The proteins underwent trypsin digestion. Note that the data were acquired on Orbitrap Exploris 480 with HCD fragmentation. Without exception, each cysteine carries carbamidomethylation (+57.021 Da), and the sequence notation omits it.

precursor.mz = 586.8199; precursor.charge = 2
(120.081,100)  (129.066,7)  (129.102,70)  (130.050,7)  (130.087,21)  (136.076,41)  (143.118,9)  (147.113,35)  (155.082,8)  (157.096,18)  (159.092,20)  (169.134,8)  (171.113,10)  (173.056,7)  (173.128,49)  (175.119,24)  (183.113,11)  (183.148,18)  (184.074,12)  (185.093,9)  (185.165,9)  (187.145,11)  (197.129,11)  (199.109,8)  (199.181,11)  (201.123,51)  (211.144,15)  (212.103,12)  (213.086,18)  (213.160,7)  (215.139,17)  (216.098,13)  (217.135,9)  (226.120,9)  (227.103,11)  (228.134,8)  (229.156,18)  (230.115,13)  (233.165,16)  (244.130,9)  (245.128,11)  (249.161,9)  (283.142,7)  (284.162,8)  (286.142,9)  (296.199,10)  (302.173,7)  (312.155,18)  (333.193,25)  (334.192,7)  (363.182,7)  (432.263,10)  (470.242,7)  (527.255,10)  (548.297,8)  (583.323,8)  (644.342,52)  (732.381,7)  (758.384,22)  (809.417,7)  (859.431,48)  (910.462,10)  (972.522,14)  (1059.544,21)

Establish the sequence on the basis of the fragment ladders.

The precursor sits at m/z 586.8199 with charge 2+, so the neutral mass is 1171.625 Da.

y series | from C-terminus | start H2O + H+ (19.018):
y1 147.113: +128.095 = K
y2 333.193: +186.080 = W
y3 432.263: +99.070 = V
y5 644.342: +212.079 = a mass that would fit D + P
y6 758.384: +114.042 = N
y7 859.431: +101.047 = T
y8 972.522: +113.091 = L/I
y9 1059.544: +87.022 = S
From the last y ion up to MH+: 113.09 = L/I

Sequence with mass gaps: LSLTN{212.079}VWK. L = Leu or Ile.

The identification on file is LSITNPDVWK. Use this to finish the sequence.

212.079 Da is PD, whose residues add up to 212.080.
The whole peptide comes to 1171.624 Da, against 1171.625 measured.

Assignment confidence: secure, 99%
What each peak is: 129.102 y1-H2O+, 644.342 y5+, 201.123 b2+, 173.128 a2+, 859.431 y7+, 147.113 y1+, 333.193 y2+, 758.384 y6+, 1059.544 y9+, 130.087 y1-NH3+, 159.092 imm(W), 312.155 PDV internal, 972.522 y8+, 183.113 b2-H2O+, 296.199 b3-H2O+, 432.263 y3+, 284.162 SIT-H2O internal, 302.173 SIT internal